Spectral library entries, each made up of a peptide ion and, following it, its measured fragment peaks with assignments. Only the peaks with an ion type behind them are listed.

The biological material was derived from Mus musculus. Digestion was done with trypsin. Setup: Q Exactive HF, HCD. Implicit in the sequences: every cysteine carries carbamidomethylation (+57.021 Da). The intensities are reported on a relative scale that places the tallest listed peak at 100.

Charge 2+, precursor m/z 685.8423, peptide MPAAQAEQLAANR
141.102|32.7 <PA-CO internal>
158.092|13.6 <y1-NH3>
169.097|68.1 <PA internal>
175.118|100.0 <y1>
200.103|28.5 <AQ internal>
229.100|35.6 <b2>
240.134|64.7 <PAA internal>
289.161|10.9 <y2>
300.136|83.3 <b3>
360.196|12.6 <y3>
368.191|43.2 <PAAQ internal>
371.174|25.9 <b4>
431.236|35.8 <y4>
544.322|9.4 <y5>
620.323|25.0 <y12^2+>
672.378|38.8 <y6>
801.418|46.3 <y7>
872.454|95.2 <y8>
1000.512|79.6 <y9>
1071.543|76.5 <y10>
1142.595|65.6 <y11>
1239.641|23.0 <y12>
Conf.: 0.99